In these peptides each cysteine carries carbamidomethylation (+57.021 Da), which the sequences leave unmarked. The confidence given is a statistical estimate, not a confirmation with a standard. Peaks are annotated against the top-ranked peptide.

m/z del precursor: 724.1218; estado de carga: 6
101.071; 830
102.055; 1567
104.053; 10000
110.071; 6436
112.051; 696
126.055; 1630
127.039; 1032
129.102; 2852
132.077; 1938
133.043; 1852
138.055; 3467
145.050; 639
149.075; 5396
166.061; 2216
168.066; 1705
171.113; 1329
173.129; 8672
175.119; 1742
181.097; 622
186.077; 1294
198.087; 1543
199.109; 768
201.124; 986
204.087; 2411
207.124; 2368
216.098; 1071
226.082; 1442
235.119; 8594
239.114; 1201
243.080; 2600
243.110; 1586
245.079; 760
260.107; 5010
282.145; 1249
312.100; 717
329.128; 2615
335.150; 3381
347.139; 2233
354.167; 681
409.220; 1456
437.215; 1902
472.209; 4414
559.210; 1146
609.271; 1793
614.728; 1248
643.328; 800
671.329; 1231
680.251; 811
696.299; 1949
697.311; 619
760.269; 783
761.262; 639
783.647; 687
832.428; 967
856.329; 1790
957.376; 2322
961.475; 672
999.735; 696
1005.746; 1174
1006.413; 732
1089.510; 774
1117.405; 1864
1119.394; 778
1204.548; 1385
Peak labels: no ion series assigned
Best candidate: no confident match
Precursor neutral mass: 4338.687 Da

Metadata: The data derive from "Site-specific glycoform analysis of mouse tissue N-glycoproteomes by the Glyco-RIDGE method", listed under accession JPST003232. The sample is from Mus musculus. Protease used: trypsin. The data come from LTQ Orbitrap Velos.